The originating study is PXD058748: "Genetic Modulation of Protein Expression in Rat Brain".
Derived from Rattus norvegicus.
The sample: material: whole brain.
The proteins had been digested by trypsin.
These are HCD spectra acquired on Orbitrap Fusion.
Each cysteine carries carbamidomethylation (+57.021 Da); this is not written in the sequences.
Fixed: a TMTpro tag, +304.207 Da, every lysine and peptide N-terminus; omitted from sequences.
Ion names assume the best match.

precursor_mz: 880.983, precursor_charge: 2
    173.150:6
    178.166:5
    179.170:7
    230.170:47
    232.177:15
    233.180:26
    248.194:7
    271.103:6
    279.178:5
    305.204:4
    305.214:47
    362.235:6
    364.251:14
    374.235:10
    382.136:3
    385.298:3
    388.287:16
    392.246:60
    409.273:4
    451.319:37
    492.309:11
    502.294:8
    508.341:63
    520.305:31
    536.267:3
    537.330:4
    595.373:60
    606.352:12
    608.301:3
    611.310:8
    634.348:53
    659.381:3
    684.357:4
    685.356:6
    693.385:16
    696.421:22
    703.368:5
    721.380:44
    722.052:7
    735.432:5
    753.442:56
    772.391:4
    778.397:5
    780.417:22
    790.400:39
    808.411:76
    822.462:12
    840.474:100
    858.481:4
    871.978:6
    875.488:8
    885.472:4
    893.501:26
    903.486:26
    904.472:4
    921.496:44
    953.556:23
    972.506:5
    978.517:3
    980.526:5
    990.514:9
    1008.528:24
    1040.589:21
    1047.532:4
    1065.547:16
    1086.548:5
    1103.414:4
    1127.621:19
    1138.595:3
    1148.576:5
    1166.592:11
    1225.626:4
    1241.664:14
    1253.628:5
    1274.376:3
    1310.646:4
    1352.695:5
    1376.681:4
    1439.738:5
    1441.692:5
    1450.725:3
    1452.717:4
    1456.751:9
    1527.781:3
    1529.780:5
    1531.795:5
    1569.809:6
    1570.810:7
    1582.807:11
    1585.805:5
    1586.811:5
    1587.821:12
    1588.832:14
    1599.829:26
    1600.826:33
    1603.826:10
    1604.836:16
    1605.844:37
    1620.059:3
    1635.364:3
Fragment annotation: {"y1": 451.319, "y2": 508.341, "y3": 595.373, "y4": 696.421, "y5": 753.442, "y6": 840.474, "y7": 953.556, "y8": 1040.589, "y9": 1127.621, "y10": 1241.664, "b1": 392.246, "b2": 520.305, "b3": 634.348, "b4": 721.380, "b5": 808.411, "b6": 921.496, "b7": 1008.528, "b8": 1065.547, "b9": 1166.592, "b10": 1253.628, "b11": 1310.646, "y5-H2O": 735.432, "y6-H2O": 822.462, "y11-NH3": 1352.695, "b2-H2O": 502.294, "b4-H2O": 703.368, "b5-H2O": 790.400, "b6-H2O": 903.486, "b6-NH3": 904.472, "b7-H2O": 990.514, "b8-H2O": 1047.532, "b9-H2O": 1148.576, "a1": 364.251, "a2": 492.309, "a3": 606.352, "a4": 693.385, "a5": 780.417, "a6": 893.501, "a7": 980.526, "a9": 1138.595, "a10": 1225.626, "p-H2O(2+)": 871.978, "whole tag": 305.214}
Best candidate: SQNSSISGTSGK, very high, 99%
Chemical formula: C60[13C]14H127N17[15N]4O27; Explained intensity: 69%; Cleavages seen: 11 of 11; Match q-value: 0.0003; Protein match: Stonin-2 (Ston2, D4AB66); Observed mass: 1759.951 Da; Residues the ladder does not order: none